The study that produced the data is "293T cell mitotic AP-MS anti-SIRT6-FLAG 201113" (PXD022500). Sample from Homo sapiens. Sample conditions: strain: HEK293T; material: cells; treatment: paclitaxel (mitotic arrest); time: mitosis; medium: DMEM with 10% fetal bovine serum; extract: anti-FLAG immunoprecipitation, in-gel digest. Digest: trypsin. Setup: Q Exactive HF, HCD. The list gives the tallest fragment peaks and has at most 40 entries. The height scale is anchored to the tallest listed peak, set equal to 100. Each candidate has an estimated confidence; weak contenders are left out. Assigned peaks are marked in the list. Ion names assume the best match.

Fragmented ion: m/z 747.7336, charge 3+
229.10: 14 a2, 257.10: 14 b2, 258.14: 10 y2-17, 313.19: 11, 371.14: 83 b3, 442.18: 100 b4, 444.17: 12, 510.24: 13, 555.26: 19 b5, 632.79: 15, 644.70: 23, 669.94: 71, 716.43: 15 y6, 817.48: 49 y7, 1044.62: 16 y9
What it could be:
  C(pyrocam)LNALEELGTLQVTSQILQK	uncertain, 40%